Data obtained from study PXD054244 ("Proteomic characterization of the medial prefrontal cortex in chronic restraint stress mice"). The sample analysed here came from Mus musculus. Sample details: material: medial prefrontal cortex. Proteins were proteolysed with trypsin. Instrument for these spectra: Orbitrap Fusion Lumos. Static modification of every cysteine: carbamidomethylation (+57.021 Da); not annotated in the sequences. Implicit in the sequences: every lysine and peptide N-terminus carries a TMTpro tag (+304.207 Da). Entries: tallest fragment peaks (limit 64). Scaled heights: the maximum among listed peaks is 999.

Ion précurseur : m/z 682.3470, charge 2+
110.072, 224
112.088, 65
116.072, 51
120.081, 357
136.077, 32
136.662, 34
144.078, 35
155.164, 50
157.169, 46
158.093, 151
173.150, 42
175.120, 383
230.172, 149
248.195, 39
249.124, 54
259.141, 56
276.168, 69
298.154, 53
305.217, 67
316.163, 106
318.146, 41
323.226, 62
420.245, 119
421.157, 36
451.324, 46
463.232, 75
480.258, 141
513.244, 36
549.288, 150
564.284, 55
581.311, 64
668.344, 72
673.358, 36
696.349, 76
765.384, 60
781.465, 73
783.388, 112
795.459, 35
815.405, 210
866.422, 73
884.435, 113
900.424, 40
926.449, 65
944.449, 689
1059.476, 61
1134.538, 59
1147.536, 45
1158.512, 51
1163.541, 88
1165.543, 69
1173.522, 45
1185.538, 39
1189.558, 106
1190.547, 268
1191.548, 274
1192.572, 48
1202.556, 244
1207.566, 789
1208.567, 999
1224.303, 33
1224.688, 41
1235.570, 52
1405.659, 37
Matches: {"DEFSTFGTR": "99%"}
Mods: only the fixed ones | Elemental formula: C54[13C]7H91N13[15N]2O20 | Calculated monoisotopic mass: 1362.6740 Da | Precursor error: +4.0 ppm | Matched intensity: 44% | Bond coverage: 7 of 8 | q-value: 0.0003 | Organism: Mus musculus | Observed mass: 1362.679 Da | Order not fixed by the main ion series: F6-G7
Marked peaks:
ion	m/z
immonium R-NH3	112.088
immonium F	120.081
y1-NH3	158.093
y1	175.120
int TF	249.124
y2-NH3	259.141
y2	276.168
intact tag	305.217
y3-NH3	316.163
b1	420.245
y4-NH3	463.232
y4	480.258
b2	549.288
y5-NH3	564.284
y5	581.311
y6	668.344
b3	696.349
b4-H2O	765.384
b4	783.388
y7	815.405
b5-H2O	866.422
b5	884.435
y8-H2O	926.449
y8	944.449
b8	1189.558